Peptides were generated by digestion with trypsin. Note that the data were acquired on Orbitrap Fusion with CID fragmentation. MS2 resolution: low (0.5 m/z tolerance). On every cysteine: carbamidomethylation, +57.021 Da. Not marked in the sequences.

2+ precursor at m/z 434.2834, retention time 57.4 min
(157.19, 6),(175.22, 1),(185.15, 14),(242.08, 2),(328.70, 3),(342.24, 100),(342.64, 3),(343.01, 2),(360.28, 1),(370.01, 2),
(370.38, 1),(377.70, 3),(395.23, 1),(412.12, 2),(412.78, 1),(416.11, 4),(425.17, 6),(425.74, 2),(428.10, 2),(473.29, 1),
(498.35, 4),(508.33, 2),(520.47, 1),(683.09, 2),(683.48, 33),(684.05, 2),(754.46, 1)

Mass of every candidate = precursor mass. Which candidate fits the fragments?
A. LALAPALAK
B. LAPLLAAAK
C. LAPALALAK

B. Looking at matched b and y ions, we get 5 for A, 9 for B and 5 for C.

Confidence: confident, 99%
Peak identities: 683.48: y7 | 342.24: y7 2+ | 377.70: y8 2+ | 185.15: b2 | 395.23: b4 | 508.33: b5 | 157.19: a2 | 425.17: parent-H2O 2+